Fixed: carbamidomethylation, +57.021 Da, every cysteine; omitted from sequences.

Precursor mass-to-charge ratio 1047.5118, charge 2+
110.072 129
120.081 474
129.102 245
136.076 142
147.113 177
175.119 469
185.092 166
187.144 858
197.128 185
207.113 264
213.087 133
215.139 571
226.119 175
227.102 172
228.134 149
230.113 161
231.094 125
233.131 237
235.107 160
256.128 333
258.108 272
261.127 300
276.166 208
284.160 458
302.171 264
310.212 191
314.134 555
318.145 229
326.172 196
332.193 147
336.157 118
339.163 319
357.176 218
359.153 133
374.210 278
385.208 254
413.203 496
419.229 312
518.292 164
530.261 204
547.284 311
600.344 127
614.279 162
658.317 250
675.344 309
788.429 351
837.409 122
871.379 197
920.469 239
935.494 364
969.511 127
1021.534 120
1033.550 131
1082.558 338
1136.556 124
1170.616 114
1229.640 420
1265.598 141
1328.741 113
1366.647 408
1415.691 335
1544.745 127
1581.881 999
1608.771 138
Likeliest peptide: TLSFTEGEFFFLQQSNAK 0.99
Molecular formula: C97H140N22O30
Precursor mass error: -0.7 ppm
Share of listed intensity explained: 42%
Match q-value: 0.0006
Ions assigned: 120.081 imm. F, 129.102 y1-H2O, 147.113 y1, 187.144 a2, 197.128 b2-H2O, 215.139 b2, 284.160 b3-H2O, 302.171 b3, 318.145 internal SFT-H2O, 332.193 y3, 336.157 internal SFT, 419.229 y4, 530.261 y5-NH3, 547.284 y5, 658.317 y6-NH3, 675.344 y6, 788.429 y7, 935.494 y8, 1082.558 y9, 1229.640 y10, 1415.691 y12, 1544.745 y13

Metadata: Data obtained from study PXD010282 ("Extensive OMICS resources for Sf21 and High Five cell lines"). The study covers Spodoptera frugiperda and Trichoplusia ni. Experimental condition: strain: Sf21; material: cells; extract: tryptic peptides, high pH reversed-phase prefractionated; method: MaxQuant Andromeda peak list, HCD FTMS. The protease here was trypsin. These are deconvoluted peaks, so an ion of higher charge, the precursor included, can appear at its 1+ m/z.